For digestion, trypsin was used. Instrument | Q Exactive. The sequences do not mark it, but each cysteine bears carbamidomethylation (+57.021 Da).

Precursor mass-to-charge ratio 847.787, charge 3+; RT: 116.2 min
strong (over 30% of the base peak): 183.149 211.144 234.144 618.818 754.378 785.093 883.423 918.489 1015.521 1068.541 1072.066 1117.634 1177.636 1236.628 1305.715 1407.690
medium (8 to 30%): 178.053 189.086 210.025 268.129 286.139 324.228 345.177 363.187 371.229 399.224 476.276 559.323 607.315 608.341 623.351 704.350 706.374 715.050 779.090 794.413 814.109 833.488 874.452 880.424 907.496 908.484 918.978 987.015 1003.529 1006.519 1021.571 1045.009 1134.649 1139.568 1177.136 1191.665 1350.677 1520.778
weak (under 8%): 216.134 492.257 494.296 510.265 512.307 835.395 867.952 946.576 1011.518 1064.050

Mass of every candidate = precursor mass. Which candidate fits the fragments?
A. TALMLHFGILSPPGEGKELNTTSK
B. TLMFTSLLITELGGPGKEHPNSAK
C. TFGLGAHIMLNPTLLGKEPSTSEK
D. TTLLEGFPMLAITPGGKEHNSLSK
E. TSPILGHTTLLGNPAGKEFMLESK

Result: E, TSPILGHTTLLGNPAGKEFMLESK. b and y ions that find a matching peak: 2 for A, 2 for B, 2 for C, 1 for D and 30 for E.

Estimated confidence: high
Fragment matches: internal PI-CO (183.15); b_2 (189.09); internal PI (211.14); y_2-H2O (216.13); y_2 (234.14); b_3-H2O (268.13); b_3 (286.14); internal PIL (324.23); y_3-H2O (345.18); y_3 (363.19); a_4 (371.23); b_4 (399.22); y_4 (476.28); b_5-H2O (494.30); b_5 (512.31); y_5 (607.32); y_11^2+ (618.82); y_13^2+ (704.35); y_6 (754.38); y_22^3+ (785.09); y_16^2+ (867.95); y_7 (883.42); b_9 (908.48); y_17^2+ (918.49); y_18^2+ (987.02); y_19-H2O^2+ (1006.52); y_8 (1011.52); y_19^2+ (1015.52); b_10 (1021.57); y_9 (1068.54); y_20^2+ (1072.07); b_11 (1134.65); y_10 (1139.57); y_22^2+ (1177.14); y_22^2+ isotope (1177.64); b_12 (1191.67); y_11 (1236.63); b_13 (1305.72); y_12 (1350.68); y_13 (1407.69); y_14 (1520.78)